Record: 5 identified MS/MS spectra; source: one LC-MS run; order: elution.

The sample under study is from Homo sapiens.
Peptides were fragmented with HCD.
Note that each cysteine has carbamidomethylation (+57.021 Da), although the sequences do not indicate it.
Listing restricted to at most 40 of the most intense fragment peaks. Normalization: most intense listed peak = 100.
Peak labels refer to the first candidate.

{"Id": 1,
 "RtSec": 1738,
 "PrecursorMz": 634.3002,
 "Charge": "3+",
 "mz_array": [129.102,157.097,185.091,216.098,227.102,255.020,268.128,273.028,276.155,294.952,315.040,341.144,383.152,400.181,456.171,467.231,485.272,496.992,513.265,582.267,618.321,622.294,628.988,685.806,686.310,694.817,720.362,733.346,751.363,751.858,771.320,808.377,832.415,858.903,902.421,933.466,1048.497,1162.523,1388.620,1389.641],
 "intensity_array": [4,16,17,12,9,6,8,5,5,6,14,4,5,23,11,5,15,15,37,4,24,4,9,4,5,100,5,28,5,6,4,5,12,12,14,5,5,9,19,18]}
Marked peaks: 129.102 (y1-H2O+); 157.097 (a2+); 185.091 (b2+); 216.098 (TN internal); 227.102 (PE internal); 268.128 (b3-H2O+); 276.155 (y2+); 341.144 (PEN internal); 383.152 (b4-NH3+); 400.181 (b4+); 456.171 (PEND internal); 467.231 (y8++); 485.272 (a5+); 513.265 (b5+); 618.321 (y5+); 685.806 (y12-H2O++); 686.310 (y12-NH3++); 694.817 (y12++); 733.346 (y6+); 751.363 (y13++); 751.858 (y13++ isotope); 808.377 (y14++); 832.415 (y7+); 858.903 (y15++); 902.421 (y16++); 933.466 (y8+); 1048.497 (y9+); 1162.523 (y10+); 1388.620 (y12+)
Candidates:
#1 PSTNIPENDTVDGREEK, 99%
Molecular formula: C77H125N23O33
Organism: Homo sapiens

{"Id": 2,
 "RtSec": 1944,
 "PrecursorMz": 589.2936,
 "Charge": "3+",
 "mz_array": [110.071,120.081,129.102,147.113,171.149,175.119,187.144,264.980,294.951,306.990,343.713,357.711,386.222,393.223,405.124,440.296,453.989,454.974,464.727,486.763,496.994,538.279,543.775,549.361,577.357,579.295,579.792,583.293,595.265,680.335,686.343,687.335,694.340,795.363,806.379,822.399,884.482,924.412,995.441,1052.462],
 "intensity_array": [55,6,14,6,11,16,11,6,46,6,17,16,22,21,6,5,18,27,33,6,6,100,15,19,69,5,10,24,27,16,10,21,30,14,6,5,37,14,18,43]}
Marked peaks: 110.071 (imm H); 120.081 (imm F); 175.119 (y1+); 357.711 (b6++); 386.222 (b7++); 393.223 (y3+); 440.296 (b4+); 543.775 (b10++); 549.361 (a5+); 577.357 (b5+); 579.295 (b11++); 583.293 (precursor-H2O+++); 595.265 (y11++); 680.335 (y6+); 687.335 (b13++); 795.363 (y7+); 924.412 (y8+); 995.441 (y9+); 1052.462 (y10+)
Candidates:
#1 RLIGHHGAEDATDAFR, 99%
Molecular formula: C75H116N26O24
Organism: Homo sapiens

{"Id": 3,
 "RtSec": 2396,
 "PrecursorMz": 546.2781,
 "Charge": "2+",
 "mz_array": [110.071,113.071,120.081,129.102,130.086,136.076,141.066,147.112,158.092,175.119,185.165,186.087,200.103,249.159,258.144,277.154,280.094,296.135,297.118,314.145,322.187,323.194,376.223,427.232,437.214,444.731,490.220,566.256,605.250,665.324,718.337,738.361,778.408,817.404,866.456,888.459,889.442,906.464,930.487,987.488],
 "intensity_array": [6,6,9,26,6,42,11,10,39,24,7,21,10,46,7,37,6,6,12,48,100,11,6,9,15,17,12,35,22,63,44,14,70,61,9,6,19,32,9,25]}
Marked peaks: 120.081 (imm F); 158.092 (a2+); 175.119 (y1+); 186.087 (b2+); 200.103 (AQ internal); 296.135 (b3-H2O+); 297.118 (b3-NH3+); 314.145 (b3+); 322.187 (y2+); 427.232 (b4+); 437.214 (y3+); 444.731 (y7-H2O++); 566.256 (y4+); 665.324 (y5+); 778.408 (y6+); 888.459 (y7-H2O+); 889.442 (y7-NH3+); 906.464 (y7+)
Candidates:
#1 NAQLVEDFR, 99%
Molecular formula: C47H74N14O16
Organism: Homo sapiens

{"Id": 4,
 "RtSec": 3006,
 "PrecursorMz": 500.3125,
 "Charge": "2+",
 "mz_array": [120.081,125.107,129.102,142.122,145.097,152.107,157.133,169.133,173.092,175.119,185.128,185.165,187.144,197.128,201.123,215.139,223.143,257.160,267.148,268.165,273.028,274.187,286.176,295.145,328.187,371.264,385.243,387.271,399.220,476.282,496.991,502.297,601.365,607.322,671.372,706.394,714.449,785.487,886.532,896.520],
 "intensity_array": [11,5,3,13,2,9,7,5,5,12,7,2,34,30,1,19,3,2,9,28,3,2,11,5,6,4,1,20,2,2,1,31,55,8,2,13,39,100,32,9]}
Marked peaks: 145.097 (TA-CO internal); 157.133 (AL-CO internal); 173.092 (TA internal); 175.119 (y1+); 185.128 (AL internal); 187.144 (a2+); 197.128 (b2-H2O+); 215.139 (b2+); 257.160 (y2-NH3+); 268.165 (b3-H2O+); 274.187 (y2+); 286.176 (b3+); 328.187 (LVD internal); 385.243 (TALV internal); 387.271 (y3+); 399.220 (ALVD internal); 502.297 (y4+); 601.365 (y5+); 714.449 (y6+); 785.487 (y7+); 886.532 (y8+)
Candidates:
#1 LTALVDIVR, 99%
Molecular formula: C45H82N12O13
Organism: Homo sapiens

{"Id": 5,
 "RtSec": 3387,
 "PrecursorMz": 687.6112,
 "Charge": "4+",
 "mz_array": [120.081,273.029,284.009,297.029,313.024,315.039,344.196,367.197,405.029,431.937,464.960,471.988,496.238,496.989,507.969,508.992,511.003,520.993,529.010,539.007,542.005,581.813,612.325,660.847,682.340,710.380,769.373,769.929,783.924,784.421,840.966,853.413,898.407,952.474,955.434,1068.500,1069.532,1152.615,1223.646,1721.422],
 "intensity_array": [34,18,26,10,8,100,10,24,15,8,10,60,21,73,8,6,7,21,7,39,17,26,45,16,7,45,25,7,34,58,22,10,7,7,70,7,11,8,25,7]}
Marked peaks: 120.081 (imm F); 344.196 (PVF internal); 367.197 (y3+); 496.238 (y4+); 612.325 (b11++); 660.847 (b12++); 682.340 (y6+); 710.380 (b13++); 769.373 (y7+); 783.924 (b14++); 784.421 (b14++ isotope); 853.413 (b7+); 898.407 (y8+); 952.474 (b8+); 955.434 (y9+); 1068.500 (y10+); 1152.615 (b10+); 1223.646 (b11+)
Candidates:
#1 IFHKDPDVTVAPVFLLGESSVEYGK, 99%
Molecular formula: C128H195N29O38
Organism: Homo sapiens